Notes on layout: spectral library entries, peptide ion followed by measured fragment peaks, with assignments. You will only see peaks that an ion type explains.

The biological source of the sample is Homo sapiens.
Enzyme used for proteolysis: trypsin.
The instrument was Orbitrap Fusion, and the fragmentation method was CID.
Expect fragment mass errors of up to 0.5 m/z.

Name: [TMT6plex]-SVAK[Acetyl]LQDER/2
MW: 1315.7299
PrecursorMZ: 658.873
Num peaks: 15
304.20 66 y(2)
317.20 7 b(1)
416.24 7 b(2)
487.20 8 b(3)
547.20 5 y(4)
640.51 16 b(4)-NH3
641.63 8 b(4)-NH3 M+1
650.14 36 p-H2O(2+)
770.44 14 b(5)
830.37 4 y(6)
898.48 8 b(6)
901.30 8 y(7)
1000.57 7 y(8)
1013.70 100 b(7)
1142.43 10 b(8)
Confidence in the match: confident

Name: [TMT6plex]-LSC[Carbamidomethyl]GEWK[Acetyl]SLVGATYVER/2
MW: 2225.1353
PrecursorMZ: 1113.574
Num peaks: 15
776.46 65 b(5)
795.40 100 y(7)
894.35 64 y(8)
962.49 40 b(6)
1132.60 30 b(7)
1219.70 45 b(8)
1264.65 38 y(11)
1314.64 45 b(9)-H2O
1332.67 23 b(9)
1431.78 90 b(10)
1450.84 86 y(12)
1451.78 19 y(12) M+1
1488.72 28 b(11)
1636.92 21 y(14)
1883.88 81 y(16)
Confidence in the match: confident

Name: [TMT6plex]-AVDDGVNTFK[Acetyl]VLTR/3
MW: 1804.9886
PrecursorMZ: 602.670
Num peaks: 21
276.08 47 y(2)
389.21 16 y(3)
444.88 12 y(7)-H2O(2+)
453.76 6 y(7)(2+)
488.27 18 y(4)
501.60 70 b(8)(2+)
510.83 22 y(8)(2+)
560.32 9 y(9)(2+)
565.95 34 b(9)-H2O(2+)
650.87 13 b(10)-H2O(2+)
658.33 31 y(5)
659.79 41 b(10)(2+)
687.28 18 b(5)
709.42 100 b(11)(2+)
765.98 100 b(12)(2+)
786.36 32 b(6)
805.40 13 y(6)
816.52 31 b(13)(2+)
900.33 7 b(7)
906.47 5 y(7)
1020.51 4 y(8)
Confidence in the match: confident

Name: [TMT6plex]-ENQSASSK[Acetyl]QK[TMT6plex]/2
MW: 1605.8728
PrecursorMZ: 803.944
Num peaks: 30
331.30 7 a(1)
359.18 15 b(1)
376.27 24 y(1)
473.15 12 b(2)
487.37 5 y(2)-NH3
504.34 21 y(2)
573.35 8 a(3)
601.24 20 b(3)
660.39 5 a(4)
674.44 16 y(3)
688.33 19 b(4)
731.37 6 a(5)
741.37 5 b(5)-H2O
759.40 31 b(5)
761.43 19 y(4)
795.27 100 p-H2O(2+)
828.29 4 b(6)-H2O
846.45 13 b(6)
848.43 29 y(5)
915.46 6 b(7)-H2O
919.56 19 y(6)
933.47 7 b(7)
1006.64 32 y(7)
1085.46 6 b(8)-H2O
1103.60 12 b(8)
1134.58 10 y(8)
1231.59 21 b(9)
1232.59 9 b(9) M+1
1248.64 20 y(9)
1249.50 9 y(9) M+1
Confidence in the match: confident

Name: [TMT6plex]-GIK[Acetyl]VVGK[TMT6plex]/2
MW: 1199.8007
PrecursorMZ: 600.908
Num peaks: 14
287.21 21 b(1)
372.31 29 a(2)
376.14 28 y(1)
400.23 35 b(2)
433.26 92 y(2)
532.39 100 y(3)
542.43 11 a(3)
570.35 86 b(3)
591.94 57 p-H2O(2+)
631.43 62 y(4)
669.43 77 b(4)
768.52 61 b(5)
801.46 69 y(5)
914.50 12 y(6)
Confidence in the match: confident